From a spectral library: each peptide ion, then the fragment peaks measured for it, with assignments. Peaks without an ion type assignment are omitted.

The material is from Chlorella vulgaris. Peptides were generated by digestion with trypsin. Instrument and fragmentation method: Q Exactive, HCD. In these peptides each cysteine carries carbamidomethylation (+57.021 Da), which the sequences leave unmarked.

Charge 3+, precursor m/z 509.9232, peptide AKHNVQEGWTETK
101.071|20 <Imm-Q>
102.055|22 <Imm-E>
110.071|52 <Imm-H>
129.102|88 <y1-H2O>
130.086|33 <y1-NH3>
147.113|47 <y1>
159.092|58 <Imm-W>
200.139|16 <b2>
226.124|10 <b4++>
230.150|16 <y2-H2O>
231.097|18 <TE internal>
244.108|15 <GW internal>
248.160|100 <y2>
252.109|27 <HN internal>
319.189|13 <b3-H2O>
324.155|12 <y5-NH3++>
331.174|13 <b6-NH3++>
351.177|12 <HNV internal>
359.193|31 <y3-H2O>
377.202|17 <y3>
451.243|18 <b4>
478.250|71 <y4>
550.310|18 <b5>
664.328|15 <y5>
721.350|57 <y6>
832.375|12 <y7-H2O>
850.389|32 <y7>
Match confidence: near certain, 99%